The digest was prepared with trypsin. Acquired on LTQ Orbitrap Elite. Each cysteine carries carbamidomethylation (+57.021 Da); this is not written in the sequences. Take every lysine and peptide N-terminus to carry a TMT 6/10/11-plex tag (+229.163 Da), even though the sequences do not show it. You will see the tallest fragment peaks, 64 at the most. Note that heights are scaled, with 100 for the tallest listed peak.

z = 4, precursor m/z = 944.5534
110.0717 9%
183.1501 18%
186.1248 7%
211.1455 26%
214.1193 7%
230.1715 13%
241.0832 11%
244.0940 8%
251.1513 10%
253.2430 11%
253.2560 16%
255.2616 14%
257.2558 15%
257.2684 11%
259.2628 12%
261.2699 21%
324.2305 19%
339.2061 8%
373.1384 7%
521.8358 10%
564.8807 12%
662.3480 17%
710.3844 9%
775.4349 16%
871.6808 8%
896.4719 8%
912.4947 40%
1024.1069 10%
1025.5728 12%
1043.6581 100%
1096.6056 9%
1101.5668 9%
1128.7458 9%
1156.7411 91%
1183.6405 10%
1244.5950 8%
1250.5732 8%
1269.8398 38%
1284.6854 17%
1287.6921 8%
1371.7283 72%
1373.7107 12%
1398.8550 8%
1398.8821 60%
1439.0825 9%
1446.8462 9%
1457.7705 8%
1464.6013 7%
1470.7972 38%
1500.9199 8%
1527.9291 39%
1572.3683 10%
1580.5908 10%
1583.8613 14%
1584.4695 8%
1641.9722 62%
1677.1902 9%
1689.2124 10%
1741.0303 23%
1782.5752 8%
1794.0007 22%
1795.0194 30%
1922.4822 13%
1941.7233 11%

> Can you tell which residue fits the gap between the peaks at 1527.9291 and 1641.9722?
The gap amounts to 114.0431; the matching residue is asparagine (N) at residue mass 114.0429.

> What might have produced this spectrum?
KGAITNILEENVLQPLLVSTSAIHLASETVR (0.99)

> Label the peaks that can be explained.
110.0717 H immonium
183.1501 int. PL-CO
186.1248 int. NV-CO
211.1455 int. PL
214.1193 int. NV
230.1715 whole tag
244.0940 int. EN
251.1513 int. IH
324.2305 int. PLL
339.2061 int. LQP
373.1384 int. EEN
662.3480 y6
775.4349 y7
912.4947 y8
1025.5728 y9
1043.6581 b6
1096.6056 y10
1128.7458 a7
1156.7411 b7
1183.6405 y11
1269.8398 b8
1284.6854 y12
1371.7283 y13
1398.8821 b9
1470.7972 y14
1527.9291 b10
1583.8613 y15
1641.9722 b11
1741.0303 b12
1794.0007 y17
1795.0194 y17 iso1

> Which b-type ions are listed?
b6, b7, b8, b9, b10, b11 and b12.

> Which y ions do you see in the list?
y6, y7, y8, y9, y10, y11, y12, y13, y14, y15 and y17.

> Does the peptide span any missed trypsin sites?
1: after K1.

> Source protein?
T-complex protein 1 subunit delta (MGAL_10B055591, A0A8B6FND3), residues 1395 to 1425.